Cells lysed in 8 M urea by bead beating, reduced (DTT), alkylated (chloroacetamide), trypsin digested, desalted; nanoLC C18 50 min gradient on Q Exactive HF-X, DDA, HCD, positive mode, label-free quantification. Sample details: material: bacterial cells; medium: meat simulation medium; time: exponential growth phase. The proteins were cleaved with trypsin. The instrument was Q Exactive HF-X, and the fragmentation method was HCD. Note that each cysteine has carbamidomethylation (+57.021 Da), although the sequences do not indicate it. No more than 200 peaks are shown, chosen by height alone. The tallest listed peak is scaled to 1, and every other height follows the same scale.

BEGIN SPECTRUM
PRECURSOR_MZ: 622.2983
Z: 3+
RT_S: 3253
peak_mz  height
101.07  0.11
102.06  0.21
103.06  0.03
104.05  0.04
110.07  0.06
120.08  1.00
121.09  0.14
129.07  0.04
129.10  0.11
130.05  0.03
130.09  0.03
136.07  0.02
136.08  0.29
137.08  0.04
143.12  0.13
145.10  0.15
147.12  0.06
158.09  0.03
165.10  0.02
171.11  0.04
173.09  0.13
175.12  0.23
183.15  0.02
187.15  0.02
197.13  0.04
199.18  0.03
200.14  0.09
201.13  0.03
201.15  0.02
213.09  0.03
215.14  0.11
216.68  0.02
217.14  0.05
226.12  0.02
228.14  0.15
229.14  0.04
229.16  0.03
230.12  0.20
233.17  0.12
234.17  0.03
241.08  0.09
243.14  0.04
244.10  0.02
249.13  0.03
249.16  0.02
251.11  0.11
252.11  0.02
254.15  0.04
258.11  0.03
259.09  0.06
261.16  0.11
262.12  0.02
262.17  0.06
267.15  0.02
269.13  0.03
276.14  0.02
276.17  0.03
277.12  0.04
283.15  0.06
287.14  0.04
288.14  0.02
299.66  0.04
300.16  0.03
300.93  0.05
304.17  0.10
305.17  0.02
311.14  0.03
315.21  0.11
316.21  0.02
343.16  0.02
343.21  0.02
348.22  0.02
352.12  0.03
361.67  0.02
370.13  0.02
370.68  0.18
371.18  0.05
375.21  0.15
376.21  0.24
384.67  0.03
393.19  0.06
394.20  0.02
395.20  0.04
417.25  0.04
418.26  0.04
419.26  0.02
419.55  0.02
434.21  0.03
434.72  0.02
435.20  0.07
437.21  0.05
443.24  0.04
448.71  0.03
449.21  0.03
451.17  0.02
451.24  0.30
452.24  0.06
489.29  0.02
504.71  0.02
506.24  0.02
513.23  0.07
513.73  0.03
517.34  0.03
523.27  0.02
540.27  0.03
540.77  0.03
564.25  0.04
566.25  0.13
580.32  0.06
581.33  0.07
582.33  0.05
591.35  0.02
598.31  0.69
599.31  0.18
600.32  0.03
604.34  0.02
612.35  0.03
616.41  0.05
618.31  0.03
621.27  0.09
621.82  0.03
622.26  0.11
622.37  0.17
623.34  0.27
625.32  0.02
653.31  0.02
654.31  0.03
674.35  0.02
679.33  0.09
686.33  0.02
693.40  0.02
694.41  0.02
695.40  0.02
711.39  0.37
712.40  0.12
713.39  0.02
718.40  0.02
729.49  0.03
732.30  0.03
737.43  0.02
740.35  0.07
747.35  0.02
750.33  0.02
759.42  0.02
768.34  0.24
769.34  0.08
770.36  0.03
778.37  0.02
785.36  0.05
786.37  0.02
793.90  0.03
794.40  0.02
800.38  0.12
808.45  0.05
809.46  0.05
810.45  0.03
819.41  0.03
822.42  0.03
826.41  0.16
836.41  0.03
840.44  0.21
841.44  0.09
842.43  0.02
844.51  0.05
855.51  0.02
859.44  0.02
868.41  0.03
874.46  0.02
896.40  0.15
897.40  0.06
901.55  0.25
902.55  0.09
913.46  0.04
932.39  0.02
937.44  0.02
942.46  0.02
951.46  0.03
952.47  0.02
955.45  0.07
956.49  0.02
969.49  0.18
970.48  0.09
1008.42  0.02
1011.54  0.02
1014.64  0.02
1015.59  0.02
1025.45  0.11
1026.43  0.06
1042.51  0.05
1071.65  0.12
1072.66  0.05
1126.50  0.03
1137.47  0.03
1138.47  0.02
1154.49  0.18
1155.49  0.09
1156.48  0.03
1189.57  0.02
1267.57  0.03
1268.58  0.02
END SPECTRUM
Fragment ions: 175.12 y1 +R; 304.17 y2 +E; 451.24 y3 +F; 226.12 y3++; 598.31 y4 +F; 299.66 y4++; 711.39 y5 +I; 840.44 y6 +E; 969.49 y7 +E; 793.90 y12++; 435.20 b3 +DYR; 564.25 b4 +E; 311.14 b5++ +G; 768.34 b6 +F; 384.67 b6++; 896.40 b7 +Q; 448.71 b7++; 1025.45 b8 +E; 513.23 b8++; 1154.49 b9 +E; 1267.57 b10 +I; 158.09 y1-NH3; 287.14 y2-NH3; 434.21 y3-NH3; 951.46 y7-H2O; 540.27 y8-H2O++; 750.33 b6-H2O; 1008.42 b8-NH3; 504.71 b8-NH3++; 1137.47 b9-NH3; 251.11 a2; 740.35 a6; 868.41 a7; 1126.50 a9; 215.14 internal-EI-CO; 230.12 internal-QE-CO; 233.17 internal-IF-CO; 241.08 internal-EE-H2O; 243.14 internal-EI; 249.13 internal-FE-CO; 258.11 internal-QE; 259.09 internal-EE; 261.16 internal-IF; 276.14 internal-FQ; 277.12 internal-FE; 101.07 Imm-Q; 102.06 Imm-E; 120.08 Imm-F; 136.08 Imm-Y; 121.09 Imm-F isotope; 137.08 Imm-Y isotope; 234.17 internal-IF-CO isotope; 252.11 a2 isotope; 288.14 y2-NH3 isotope; 300.16 y4++ isotope; 305.17 y2 isotope; 449.21 b7++ isotope; 452.24 y3 isotope; 513.73 b8++ isotope; 540.77 y8-H2O++ isotope; 599.31 y4 isotope; 600.32 y4 2nd isotope; 712.40 y5 isotope; 769.34 b6 isotope; 794.40 y12++ isotope; 841.44 y6 isotope; 842.43 y6 2nd isotope; 897.40 b7 isotope; 952.47 y7-H2O isotope; 970.48 y7 isotope; 1138.47 b9-NH3 isotope; 1155.49 b9 isotope; 1156.48 b9 2nd isotope; 1268.58 b10 isotope
Best hit: DYREGFQEEIFFER (99%)
Modified residues: none
Elemental formula: C85H117N21O27
Error: +16.2 ppm
From protein: DUF1027 domain-containing protein (BTBSAS_10106, A0A1D2LL36)